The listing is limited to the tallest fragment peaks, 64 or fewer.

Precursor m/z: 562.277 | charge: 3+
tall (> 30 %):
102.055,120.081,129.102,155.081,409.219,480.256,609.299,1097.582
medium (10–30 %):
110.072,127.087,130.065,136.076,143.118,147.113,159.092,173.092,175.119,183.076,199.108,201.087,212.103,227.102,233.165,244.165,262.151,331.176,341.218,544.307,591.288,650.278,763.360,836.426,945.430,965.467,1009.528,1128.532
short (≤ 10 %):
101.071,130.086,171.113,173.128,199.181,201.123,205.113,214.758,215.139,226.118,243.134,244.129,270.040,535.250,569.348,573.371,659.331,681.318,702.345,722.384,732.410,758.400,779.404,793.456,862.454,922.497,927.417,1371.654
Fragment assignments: 175.119 y1 +R, 262.151 y2 +S, 409.219 y3 +F, 205.113 y3^2, 480.256 y4 +A, 609.299 y5 +E, 722.384 y6 +L, 779.404 y7 +G, 836.426 y8 +G, 965.467 y9 +E, 1128.532 y10 +Y, 1371.654 y12 +DK, 201.087 b2 +EA, 591.288 y5-H2O, 183.076 b2-H2O, 702.345 b6-H2O, 945.430 b9-H2O, 102.055 a1, 173.092 a2, 143.118 internal GL-CO, 171.113 internal GL, 215.139 internal LE-CO, 243.134 internal LE, 244.129 internal DK, 120.081 F immonium, 136.076 Y immonium
Top candidate: EAIDKYEGGLEAFSR (confidence 0.99)
Modifications: none; Formula: C74H113N19O26; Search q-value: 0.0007; Observed mass: 1683.809 Da; Order taken from the database: E1-A2, D4-K5

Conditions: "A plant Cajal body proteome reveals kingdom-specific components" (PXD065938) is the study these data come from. Source organism: Nicotiana benthamiana. Recorded for this sample: material: leaf; extract: streptavidin-enriched biotinylated proteins; treatment: biotin labelling; method: Q Exactive HF, top7; pooled peak list. The proteins had been digested by trypsin. These are deconvoluted peaks, so an ion of higher charge, the precursor included, can appear at its 1+ m/z.